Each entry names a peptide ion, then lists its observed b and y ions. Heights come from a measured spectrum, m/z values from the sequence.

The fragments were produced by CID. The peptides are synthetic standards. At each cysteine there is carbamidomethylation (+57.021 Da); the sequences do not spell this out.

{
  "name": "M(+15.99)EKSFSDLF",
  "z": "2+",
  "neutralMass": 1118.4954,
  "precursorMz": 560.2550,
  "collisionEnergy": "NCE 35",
  "moz": [166.086,277.085,279.170,405.180,421.173,477.715,481.229,486.737,639.281,715.330,726.313,841.340,843.425,954.424],
  "int": [70,20,50,20,140,1000,20,30,30,10,40,270,30,340],
  "ion": ["y_1","b_2","y_2","b_3","b_7²⁺","b_8²⁺","y_4","y_8²⁺","b_5","y_6","b_6","b_7","y_7","b_8"]
}

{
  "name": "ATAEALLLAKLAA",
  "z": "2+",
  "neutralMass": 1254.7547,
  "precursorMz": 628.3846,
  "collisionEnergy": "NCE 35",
  "moz": [274.176,402.271,473.308,491.800,506.824,548.342,557.293,583.861,586.392,592.866,670.377,699.476,783.461,812.560,854.498,982.593,1012.640,1095.677],
  "int": [20,90,70,140,10,480,50,1000,50,20,60,30,70,20,120,100,10,210],
  "ion": ["y_3","y_4","y_5","b_10²⁺","y_10²⁺","b_11²⁺","b_6","b_12²⁺","y_6","y_12²⁺","b_7","y_7","b_8","y_8","b_9","b_10","y_10","b_11"]
}

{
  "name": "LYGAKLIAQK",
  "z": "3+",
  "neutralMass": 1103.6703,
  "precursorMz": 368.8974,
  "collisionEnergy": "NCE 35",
  "moz": [147.113,277.155,286.692,323.700,334.176,346.208,350.739,380.242,386.258,405.213,414.769,415.760,459.293,479.790,496.300,533.308,572.377,646.392],
  "int": [20,260,100,10,10,90,40,20,30,10,890,960,60,10,1000,30,30,10],
  "ion": ["y_1","b_2","y_5²⁺","b_6²⁺","b_3","y_3","y_6²⁺","b_7²⁺","y_7²⁺","b_4","y_8²⁺","b_8²⁺","y_4","b_9²⁺","y_9²⁺","b_5","y_5","b_6"]
}

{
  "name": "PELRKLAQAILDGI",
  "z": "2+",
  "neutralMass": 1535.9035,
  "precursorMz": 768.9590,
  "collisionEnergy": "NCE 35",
  "moz": [227.103,340.187,417.234,468.785,496.288,504.303,521.319,530.318,560.846,599.369,601.356,617.388,624.383,655.911,674.901,703.412,720.433,729.414,737.467,800.451,808.504,936.562,1007.600,1041.630,1120.684,1233.768],
  "int": [10,20,40,30,40,60,10,30,300,10,30,220,50,240,1000,270,20,50,150,20,100,110,110,10,190,10],
  "ion": ["b_2","b_3","y_4","b_8²⁺","b_4","b_9²⁺","y_10²⁺","y_5","b_10²⁺","y_11²⁺","y_6","b_11²⁺","b_5","y_12²⁺","b_12²⁺","b_13²⁺","y_13²⁺","y_7","b_6","y_8","b_7","b_8","b_9","y_10","b_10","b_11"]
}

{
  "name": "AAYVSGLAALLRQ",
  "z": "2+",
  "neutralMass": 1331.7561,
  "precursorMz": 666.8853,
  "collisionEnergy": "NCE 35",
  "moz": [303.178,306.145,405.213,416.262,492.245,529.346,549.267,593.851,595.848,600.383,671.420,733.388,804.425,841.525,917.509,928.557,1030.593,1186.694],
  "int": [60,10,20,60,20,40,10,1000,10,60,20,60,60,30,90,40,110,90],
  "ion": ["y_2","b_3","b_4","y_3","b_5","y_4","b_6","b_12²⁺","y_11²⁺","y_5","y_6","b_8","b_9","y_8","b_10","y_9","b_11","b_12"]
}

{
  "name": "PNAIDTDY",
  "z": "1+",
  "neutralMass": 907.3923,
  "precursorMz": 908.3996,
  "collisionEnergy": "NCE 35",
  "moz": [283.140,396.224,398.156,511.251,513.183,612.299,626.267,697.304,727.326,811.347],
  "int": [160,220,60,470,20,150,60,50,1000,10],
  "ion": ["b_3","b_4","y_3","b_5","y_4","b_6","y_5","y_6","b_7","y_7"]
}